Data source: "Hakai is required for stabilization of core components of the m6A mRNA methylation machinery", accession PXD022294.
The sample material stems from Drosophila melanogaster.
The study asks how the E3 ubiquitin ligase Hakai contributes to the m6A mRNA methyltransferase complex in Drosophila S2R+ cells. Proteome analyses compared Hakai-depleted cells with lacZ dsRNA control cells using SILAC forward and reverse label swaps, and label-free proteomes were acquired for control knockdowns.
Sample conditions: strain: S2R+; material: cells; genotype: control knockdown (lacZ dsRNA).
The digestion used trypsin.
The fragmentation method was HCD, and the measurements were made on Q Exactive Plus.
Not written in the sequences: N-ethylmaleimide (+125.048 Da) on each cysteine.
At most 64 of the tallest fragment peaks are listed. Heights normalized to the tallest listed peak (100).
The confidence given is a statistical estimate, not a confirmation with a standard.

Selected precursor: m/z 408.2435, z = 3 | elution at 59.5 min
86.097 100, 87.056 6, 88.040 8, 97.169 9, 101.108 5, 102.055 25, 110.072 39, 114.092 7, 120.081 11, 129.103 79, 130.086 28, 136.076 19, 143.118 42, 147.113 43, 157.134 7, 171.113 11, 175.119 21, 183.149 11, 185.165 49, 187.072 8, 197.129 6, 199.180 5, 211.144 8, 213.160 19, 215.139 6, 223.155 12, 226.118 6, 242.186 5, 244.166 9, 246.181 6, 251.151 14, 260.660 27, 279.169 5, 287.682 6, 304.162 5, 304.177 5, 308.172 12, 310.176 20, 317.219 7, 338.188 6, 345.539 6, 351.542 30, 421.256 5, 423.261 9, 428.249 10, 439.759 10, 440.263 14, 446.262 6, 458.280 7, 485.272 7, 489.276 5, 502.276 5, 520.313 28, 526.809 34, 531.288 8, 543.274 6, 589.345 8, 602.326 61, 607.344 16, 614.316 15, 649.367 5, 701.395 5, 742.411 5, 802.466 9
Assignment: AVHILDKEAVK, 0.99
Modified residues: none
Mass error: +0.4 ppm
Bonds covered: 8 of 10
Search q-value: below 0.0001
Precursor neutral mass: 1221.709 Da
Residues whose order the peaks leave open: A1-V2, L5-D6
Ions assigned:
- immonium L/I, 86.097
- immonium D, 88.040
- immonium K, 101.108
- immonium E, 102.055
- immonium H, 110.072
- y1-H2O, 129.103
- y1-NH3, 130.086
- a2, 143.118
- y1, 147.113
- b2, 171.113
- y2, 246.181
- y5-NH3^2+, 279.169
- y5^2+, 287.682
- b3, 308.172
- y3, 317.219
- y9^3+, 351.542
- b4, 421.256
- y4-H2O, 428.249
- y4, 446.262
- y8^2+, 458.280
- b9^2+, 489.276
- y9^2+, 526.809
- b6, 649.367
- y7, 802.466